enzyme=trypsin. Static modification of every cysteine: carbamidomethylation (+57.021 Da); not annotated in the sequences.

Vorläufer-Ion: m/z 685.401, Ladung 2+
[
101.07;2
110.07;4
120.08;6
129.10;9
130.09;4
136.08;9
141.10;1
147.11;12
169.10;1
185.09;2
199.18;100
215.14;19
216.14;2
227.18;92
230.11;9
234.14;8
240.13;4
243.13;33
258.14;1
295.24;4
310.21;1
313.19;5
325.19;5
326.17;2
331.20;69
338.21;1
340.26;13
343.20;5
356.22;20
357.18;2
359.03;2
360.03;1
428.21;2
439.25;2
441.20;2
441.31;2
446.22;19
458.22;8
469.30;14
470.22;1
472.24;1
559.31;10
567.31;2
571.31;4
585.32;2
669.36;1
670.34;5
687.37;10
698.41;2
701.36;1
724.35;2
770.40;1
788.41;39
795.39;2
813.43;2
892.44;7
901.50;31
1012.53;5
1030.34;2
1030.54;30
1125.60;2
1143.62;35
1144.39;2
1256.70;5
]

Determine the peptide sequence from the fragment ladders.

Charge 2+ and m/z 685.401 put the neutral mass of the precursor at 1368.787 Da.

Here is the y series, read from the C-terminus and starting from water plus a proton (19.018):
y1 147.11: +128.09 = K
y2 234.14: +87.03 = S
y3 331.20: +97.06 = P
y4 446.22: +115.02 = D
y5 559.31: +113.09 = L/I
y6 687.37: +128.06 = Q
y7 788.41: +101.04 = T
y8 901.50: +113.09 = L/I
y9 1030.54: +129.04 = E
y10 1143.62: +113.08 = L/I
y11 1256.70: +113.08 = L/I
Delta (MH+ - last y): 113.09 = L/I

b ions: N-terminus first, starting mass one proton (1.007):
b2 227.18: +226.17 = possibly L/I + L/I
b3 340.26: +113.08 = L/I
b4 469.30: +129.04 = E

Record: peptide ILLEITQLDPSK, matched; mass 1368.786 Da, calculated. The steps do not tell L from I, so the letters chosen there are not shown by the ladders.

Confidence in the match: 99%
Assignments: y(1) at 147.11; y(2) at 234.14; y(3) at 331.20; y(4) at 446.22; y(5) at 559.31; y(6) at 687.37; y(7) at 788.41; y(8) at 901.50; y(9) at 1030.54; y(10) at 1143.62; y(11) at 1256.70; b(2) at 227.18; b(3) at 340.26; b(4) at 469.30; y(1)-H2O at 129.10; y(1)-NH3 at 130.09; y(3)-H2O at 313.19; y(4)-H2O at 428.21; y(6)-H2O at 669.36; y(6)-NH3 at 670.34; y(7)-H2O at 770.40; y(9)-H2O at 1012.53; y(10)-H2O at 1125.60; a(2) at 199.18; a(4) at 441.31; internal-PS at 185.09; internal-IT at 215.14; internal-TQ at 230.11; internal-LE at 243.13; internal-ITQ-H2O at 325.19; internal-LDP at 326.17; internal-LLE-H2O at 338.21; internal-ITQ at 343.20; internal-LLE at 356.22; internal-QLD at 357.18; internal-TQLD at 458.22; immonium Q at 101.07